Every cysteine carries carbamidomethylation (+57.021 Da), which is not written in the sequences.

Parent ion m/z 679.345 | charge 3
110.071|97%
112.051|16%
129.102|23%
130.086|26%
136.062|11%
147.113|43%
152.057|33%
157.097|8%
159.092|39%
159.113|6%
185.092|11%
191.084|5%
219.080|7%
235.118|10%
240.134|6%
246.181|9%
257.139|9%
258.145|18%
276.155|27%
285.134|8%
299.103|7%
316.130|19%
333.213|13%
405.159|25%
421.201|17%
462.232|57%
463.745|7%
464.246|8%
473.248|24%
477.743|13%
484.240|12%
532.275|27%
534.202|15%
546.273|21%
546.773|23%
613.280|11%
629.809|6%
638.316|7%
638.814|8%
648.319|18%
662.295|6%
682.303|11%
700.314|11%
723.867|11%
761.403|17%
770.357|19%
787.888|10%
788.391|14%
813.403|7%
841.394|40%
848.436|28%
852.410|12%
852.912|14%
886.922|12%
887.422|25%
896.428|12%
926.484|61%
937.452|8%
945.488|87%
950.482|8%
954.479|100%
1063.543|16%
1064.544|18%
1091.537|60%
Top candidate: HFAREEAIHPSLGEESVK
Conf.: very high
Modified residues: none; Theoretical neutral mass: 2035.0123 Da; Bond coverage: 12 of 17; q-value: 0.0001; Protein: Nestin (Nes, Q6P5H2); Organism: Mus musculus; Observed mass: 2035.013 Da; Order taken from the database: H1-F2, A3-E6, G13-E14
Labelled peaks: 110.071 imm(H), 129.102 y1-H2O, 130.086 y1-NH3, 147.113 y1, 157.097 internal PS-CO, 185.092 internal PS, 235.118 internal HP, 240.134 internal SLG-H2O, 246.181 y2, 257.139 a2, 258.145 internal SLG, 285.134 b2, 333.213 y3, 421.201 b7^2+, 464.246 y9-H2O^2+, 473.248 y9^2+, 477.743 b8^2+, 484.240 internal PSLGE, 546.273 b9^2+, 546.773 b9^2+ iso1, 613.280 internal PSLGEE, 638.316 b11^2+, 638.814 b11^2+ iso1, 648.319 y6, 761.403 y7, 770.357 b6, 787.888 b14^2+, 788.391 b14^2+ iso1, 813.403 a7, 841.394 b7, 848.436 y8, 852.410 b15^2+, 852.912 b15^2+ iso1, 886.922 b16-H2O^2+, 926.484 a8, 937.452 b8-NH3, 945.488 y9, 954.479 b8, 1063.543 a9, 1064.544 y10-H2O, 1091.537 b9

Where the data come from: Species of origin: Mus musculus. Proteins were cut into peptides with trypsin. Measured on LTQ Orbitrap (HCD).